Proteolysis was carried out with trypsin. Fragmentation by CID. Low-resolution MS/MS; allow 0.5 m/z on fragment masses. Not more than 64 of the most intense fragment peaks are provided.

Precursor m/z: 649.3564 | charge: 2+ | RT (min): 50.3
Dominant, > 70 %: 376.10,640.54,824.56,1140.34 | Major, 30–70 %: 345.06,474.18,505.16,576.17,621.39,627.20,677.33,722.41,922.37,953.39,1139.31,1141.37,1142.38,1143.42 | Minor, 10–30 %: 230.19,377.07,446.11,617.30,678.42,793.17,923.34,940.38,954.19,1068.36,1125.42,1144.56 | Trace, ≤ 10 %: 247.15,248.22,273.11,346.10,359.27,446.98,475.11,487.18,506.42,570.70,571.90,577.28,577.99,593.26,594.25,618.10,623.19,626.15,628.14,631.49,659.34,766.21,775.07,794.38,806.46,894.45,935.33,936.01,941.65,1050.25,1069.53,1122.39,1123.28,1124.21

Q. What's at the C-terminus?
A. The residue is lysine (K).

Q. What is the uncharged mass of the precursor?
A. Computed: 1296.698 Da. Method: (m/z − 1.00728) × 2.

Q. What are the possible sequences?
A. [TMT6plex]-DEFTAEK[TMT6plex] (confidence 0.99)

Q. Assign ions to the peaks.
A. b1 (345.06); y1-NH3 (359.27); y1 (376.10); y1 isotope (377.07); a2 (446.11); b2 (474.18); b2 isotope (475.11); y2-H2O (487.18); y2 (505.16); y3 (576.17); y3 isotope (577.28); a3 (593.26); b3 (621.39); parent-H2O 2+ (640.54); y4-H2O (659.34); y4 (677.33); y4 isotope (678.42); b4 (722.41); b5 (793.17); y5-H2O (806.46); y5 (824.56); a6 (894.45); b6 (922.37); b6 isotope (923.34); y6-H2O (935.33); y6 (953.39); y6 isotope (954.19)

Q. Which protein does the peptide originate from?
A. Microtubule-associated protein 2 (Map2, P20357, Mus musculus), residues 929 to 935.

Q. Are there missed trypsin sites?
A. No missed sites.

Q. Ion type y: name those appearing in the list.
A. y1, y2, y3, y4, y5 and y6.

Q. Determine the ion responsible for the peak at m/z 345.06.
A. m/z 345.06 corresponds to b1, i.e. the first residue (D), charge 1+.